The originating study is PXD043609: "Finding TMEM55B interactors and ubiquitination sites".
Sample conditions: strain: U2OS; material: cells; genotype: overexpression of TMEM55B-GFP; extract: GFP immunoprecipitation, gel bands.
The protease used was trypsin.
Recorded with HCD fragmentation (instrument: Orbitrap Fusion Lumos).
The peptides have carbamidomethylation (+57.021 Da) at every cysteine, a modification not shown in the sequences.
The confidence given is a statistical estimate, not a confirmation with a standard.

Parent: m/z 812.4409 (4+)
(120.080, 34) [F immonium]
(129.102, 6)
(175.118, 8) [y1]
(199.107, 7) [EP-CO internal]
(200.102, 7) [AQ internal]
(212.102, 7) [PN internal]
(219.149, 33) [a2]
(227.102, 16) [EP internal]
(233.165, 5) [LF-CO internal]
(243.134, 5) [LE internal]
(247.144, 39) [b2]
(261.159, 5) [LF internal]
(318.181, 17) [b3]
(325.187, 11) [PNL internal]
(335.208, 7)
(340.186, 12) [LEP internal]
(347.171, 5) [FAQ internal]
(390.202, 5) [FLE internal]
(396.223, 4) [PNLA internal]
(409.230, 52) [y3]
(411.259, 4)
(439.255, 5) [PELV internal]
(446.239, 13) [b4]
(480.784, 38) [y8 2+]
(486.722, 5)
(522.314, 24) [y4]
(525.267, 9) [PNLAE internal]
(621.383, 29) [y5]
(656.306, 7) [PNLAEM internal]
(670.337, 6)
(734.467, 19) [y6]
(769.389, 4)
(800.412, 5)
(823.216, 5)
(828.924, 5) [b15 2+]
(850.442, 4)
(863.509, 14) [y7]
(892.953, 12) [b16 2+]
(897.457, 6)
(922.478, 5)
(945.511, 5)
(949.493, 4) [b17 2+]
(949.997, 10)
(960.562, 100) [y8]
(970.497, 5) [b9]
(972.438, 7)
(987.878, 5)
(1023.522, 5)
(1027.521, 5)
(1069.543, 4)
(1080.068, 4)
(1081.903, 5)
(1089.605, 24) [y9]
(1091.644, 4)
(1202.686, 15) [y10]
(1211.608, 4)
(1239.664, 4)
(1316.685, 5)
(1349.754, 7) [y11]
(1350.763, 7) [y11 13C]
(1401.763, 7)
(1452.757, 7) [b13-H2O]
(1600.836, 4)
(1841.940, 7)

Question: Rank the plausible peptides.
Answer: VFAQPNLAEMIQKGEQLFLEPELVIPHR (prob. 0.99)